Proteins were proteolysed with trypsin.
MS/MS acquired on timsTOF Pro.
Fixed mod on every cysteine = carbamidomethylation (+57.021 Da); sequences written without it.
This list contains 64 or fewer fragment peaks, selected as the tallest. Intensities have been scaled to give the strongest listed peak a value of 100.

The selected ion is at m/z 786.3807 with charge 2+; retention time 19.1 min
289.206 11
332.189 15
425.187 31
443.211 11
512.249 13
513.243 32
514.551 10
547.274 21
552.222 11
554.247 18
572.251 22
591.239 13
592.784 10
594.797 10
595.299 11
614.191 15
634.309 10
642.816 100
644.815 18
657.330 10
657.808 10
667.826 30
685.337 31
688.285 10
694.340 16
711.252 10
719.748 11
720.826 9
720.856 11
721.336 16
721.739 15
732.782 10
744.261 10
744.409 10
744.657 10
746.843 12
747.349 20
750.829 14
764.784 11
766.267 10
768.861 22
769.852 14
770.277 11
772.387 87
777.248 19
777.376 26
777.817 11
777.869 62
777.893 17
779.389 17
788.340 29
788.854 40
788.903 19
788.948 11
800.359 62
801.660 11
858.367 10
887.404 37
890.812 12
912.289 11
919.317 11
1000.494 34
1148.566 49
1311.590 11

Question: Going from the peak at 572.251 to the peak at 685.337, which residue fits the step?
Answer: Observed 113.086, residue mass 113.084, matched to leucine or isoleucine (L/I).

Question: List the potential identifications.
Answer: WTHFIDPQSQANK [confident]

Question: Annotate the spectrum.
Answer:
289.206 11 unknown
332.189 15 y3
425.187 31 b3
443.211 11 y4-NH3
512.249 13 unknown
513.243 32 b8²⁺
514.551 10 unknown
547.274 21 y5
552.222 11 unknown
554.247 18 b4-H2O
572.251 22 b4
591.239 13 unknown
592.784 10 unknown
594.797 10 unknown
595.299 11 unknown
614.191 15 unknown
634.309 10 y11-NH3²⁺
642.816 100 y11²⁺
644.815 18 unknown
657.330 10 y6-H2O
657.808 10 unknown
667.826 30 unknown
685.337 31 b5
688.285 10 unknown
694.340 16 unknown
711.252 10 unknown
719.748 11 unknown
720.826 9 unknown
720.856 11 unknown
721.336 16 unknown
721.739 15 unknown
732.782 10 unknown
744.261 10 unknown
744.409 10 unknown
744.657 10 unknown
746.843 12 unknown
747.349 20 unknown
750.829 14 unknown
764.784 11 unknown
766.267 10 unknown
768.861 22 unknown
769.852 14 unknown
770.277 11 unknown
772.387 87 y7
777.248 19 unknown
777.376 26 prec-H2O²⁺
777.817 11 unknown
777.869 62 prec-NH3²⁺
777.893 17 unknown
779.389 17 unknown
788.340 29 unknown
788.854 40 unknown
788.903 19 unknown
788.948 11 unknown
800.359 62 b6
801.660 11 unknown
858.367 10 unknown
887.404 37 y8
890.812 12 unknown
912.289 11 unknown
919.317 11 unknown
1000.494 34 y9
1148.566 49 unknown
1311.590 11 b11

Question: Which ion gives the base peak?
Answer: m/z 642.816 is due to y11²⁺, that is, the last 11 residues (HFIDPQSQANK), charge 2+.

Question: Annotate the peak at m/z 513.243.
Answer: m/z 513.243: b8²⁺, the first 8 residues (WTHFIDPQ), charge 2+.

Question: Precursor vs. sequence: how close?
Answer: The mass error is -3.8 ppm, as the calculated m/z is 786.3837.

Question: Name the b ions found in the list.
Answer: b3, b4, b5, b6, b8 and b11.